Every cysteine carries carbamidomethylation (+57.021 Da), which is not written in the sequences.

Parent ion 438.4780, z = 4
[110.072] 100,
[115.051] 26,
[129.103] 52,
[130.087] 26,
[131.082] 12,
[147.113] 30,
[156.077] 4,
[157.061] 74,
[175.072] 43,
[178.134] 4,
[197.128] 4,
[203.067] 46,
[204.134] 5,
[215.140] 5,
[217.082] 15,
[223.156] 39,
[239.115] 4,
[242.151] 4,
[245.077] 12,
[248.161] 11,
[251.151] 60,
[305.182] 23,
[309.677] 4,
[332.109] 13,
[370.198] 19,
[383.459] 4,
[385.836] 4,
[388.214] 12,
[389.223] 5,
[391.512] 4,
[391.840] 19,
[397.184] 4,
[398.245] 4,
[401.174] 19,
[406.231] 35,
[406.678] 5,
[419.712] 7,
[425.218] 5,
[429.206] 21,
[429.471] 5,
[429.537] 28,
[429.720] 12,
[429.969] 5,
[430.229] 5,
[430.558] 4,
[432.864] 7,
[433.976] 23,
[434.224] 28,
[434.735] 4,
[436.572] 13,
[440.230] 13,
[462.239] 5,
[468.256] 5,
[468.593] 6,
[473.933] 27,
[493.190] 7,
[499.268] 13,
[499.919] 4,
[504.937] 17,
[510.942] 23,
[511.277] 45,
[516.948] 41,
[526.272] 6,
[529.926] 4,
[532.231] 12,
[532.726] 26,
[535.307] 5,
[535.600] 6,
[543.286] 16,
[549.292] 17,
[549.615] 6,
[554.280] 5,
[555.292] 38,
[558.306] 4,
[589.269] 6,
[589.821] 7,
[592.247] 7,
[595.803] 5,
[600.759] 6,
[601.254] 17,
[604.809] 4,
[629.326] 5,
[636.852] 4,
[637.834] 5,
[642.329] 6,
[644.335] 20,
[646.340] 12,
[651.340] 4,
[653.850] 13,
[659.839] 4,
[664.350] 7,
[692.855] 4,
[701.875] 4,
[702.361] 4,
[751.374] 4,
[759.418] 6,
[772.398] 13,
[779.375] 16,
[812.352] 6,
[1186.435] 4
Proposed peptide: SDELQRHLQTHTGTK [99%]
Modifications: none; Elemental formula: C72H119N25O26; Share of listed intensity explained: 54%; Backbone bonds with an ion: 12 of 14; Species: Homo sapiens; Precursor neutral mass: 1749.883 Da; Stretches of unproven order: R6-L8
Marked peaks:
110.072  imm. H
129.103  y(1)-H2O
130.087  y(1)-NH3
147.113  y(1)
175.072  a(2)
203.067  b(2)
217.082  internal-DE-CO
223.156  internal-HL-CO
239.115  internal-TH
242.151  internal-LQ
245.077  internal-DE
248.161  y(2)
251.151  internal-HL
305.182  y(3)
332.109  b(3)
388.214  y(4)-H2O
397.184  internal-THTG
406.231  y(4)
433.976  parent-H2O 4+
434.224  parent-NH3 4+
434.735  y(8)-NH3 2+
473.933  y(12) 3+
516.948  y(13) 3+
535.600  b(14) 3+
543.286  y(5)
554.280  b(9) 2+
555.292  y(14) 3+
589.821  y(10) 2+
595.803  b(10)-H2O 2+
604.809  b(10) 2+
644.335  y(6)
653.850  y(11) 2+
701.875  y(12)-NH3 2+
772.398  y(7)

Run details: Source species: Homo sapiens. Enzyme: trypsin. The technique used to fragment the peptides was HCD.